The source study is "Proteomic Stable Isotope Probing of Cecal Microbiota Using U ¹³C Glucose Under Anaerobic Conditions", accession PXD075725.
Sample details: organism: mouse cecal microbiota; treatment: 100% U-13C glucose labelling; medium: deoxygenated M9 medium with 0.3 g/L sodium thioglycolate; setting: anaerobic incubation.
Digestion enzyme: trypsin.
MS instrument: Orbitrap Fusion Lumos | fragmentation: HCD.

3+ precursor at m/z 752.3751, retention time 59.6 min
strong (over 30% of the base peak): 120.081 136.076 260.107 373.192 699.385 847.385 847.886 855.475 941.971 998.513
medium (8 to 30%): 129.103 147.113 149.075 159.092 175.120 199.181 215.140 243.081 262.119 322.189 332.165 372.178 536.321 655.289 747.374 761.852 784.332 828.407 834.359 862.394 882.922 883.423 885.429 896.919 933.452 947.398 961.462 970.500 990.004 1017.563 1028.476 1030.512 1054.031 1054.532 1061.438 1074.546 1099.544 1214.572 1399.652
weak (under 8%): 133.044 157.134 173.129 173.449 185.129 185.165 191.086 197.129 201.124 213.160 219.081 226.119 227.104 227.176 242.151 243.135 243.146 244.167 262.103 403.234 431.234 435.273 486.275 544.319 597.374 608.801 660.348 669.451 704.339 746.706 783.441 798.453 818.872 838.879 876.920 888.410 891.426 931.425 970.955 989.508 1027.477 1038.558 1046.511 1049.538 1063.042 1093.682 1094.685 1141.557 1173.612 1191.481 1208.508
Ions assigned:
y1: 175.120
y2: 322.189
y3: 435.273
y4: 536.321
y5: 699.385
y6: 798.453
y7: 855.475
y8: 970.500
y9: 1099.544
y10: 1214.572
y12: 1399.652
y14(2+): 828.407
y15(2+): 885.429
y16(2+): 941.971
y17(2+): 998.513
b2: 260.107
b3: 373.192
b4: 486.275
y15-17(2+): 876.920
y16-17(2+): 933.452
y17-18(2+): 989.508
y17-17(2+): 990.004
y18-17(2+): 1054.031
b2-17: 243.081
precursor-17(3+): 746.706
int(TL-18): 197.129
int(LL-28): 199.181
int(TL): 215.140
int(LL): 227.176
int(QL): 242.151
int(NK): 243.146
immonium F: 120.081
immonium Y: 136.076
y18-17(2+) iso1: 1054.532
Ranked matches: {"MQLLNKQGQDEDGVYTLFR": "99%"}
Explained intensity: 52% | Bond coverage: 15 of 18 | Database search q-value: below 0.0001 | Observed mass: 2254.103 Da | Order not shown by the fragments: M1-Q2, K6-Q7, G8-Q9
Likely also present: RLLIGDDEHGWDDNGVFNYEGGC[Carbamidomethyl]YAK, 4+, precursor 750.84. Ions: y1 147.113, y6 655.289, b7 783.441, y7 784.332, y8 947.398, b9 1049.538, y9 1061.438, y10 1208.508